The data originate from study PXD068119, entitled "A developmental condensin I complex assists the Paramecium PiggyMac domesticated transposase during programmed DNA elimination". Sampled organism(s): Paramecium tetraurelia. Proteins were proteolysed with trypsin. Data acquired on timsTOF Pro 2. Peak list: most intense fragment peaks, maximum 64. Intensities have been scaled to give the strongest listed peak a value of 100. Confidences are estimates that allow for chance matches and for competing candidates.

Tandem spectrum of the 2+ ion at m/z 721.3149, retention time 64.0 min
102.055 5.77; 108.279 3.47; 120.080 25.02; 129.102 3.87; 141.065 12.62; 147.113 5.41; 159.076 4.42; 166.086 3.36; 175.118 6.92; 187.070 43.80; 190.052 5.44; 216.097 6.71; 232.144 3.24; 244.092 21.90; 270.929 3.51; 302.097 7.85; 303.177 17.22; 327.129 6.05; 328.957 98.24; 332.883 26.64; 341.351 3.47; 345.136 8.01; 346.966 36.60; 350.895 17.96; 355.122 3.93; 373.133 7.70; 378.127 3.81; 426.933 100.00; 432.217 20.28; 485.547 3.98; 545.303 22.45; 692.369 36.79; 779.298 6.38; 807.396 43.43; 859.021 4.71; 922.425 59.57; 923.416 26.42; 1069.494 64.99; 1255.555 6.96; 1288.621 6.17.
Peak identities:
102.055 imm(E)
120.080 imm(F)
159.076 a2+
175.118 y1+
187.070 b2+
216.097 a3+
244.092 b3+
302.097 DGE internal
303.177 y2+
345.136 a4+
355.122 b4-H2O+
373.133 b4+
378.127 FDD internal
432.217 y3+
545.303 y4+
692.369 y5+
807.396 y6+
922.425 y7+
1069.494 y8+
1255.555 y10+
Leading candidate: ADGEFDDFLEQR [99%]
Modifications: none; Calculated mass: 1440.6157 Da; Precursor mass error: -0.3 ppm; Explained intensity: 53%; Cleavages seen: 10 of 11; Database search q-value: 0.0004; Order not fixed by the main ion series: A1-D2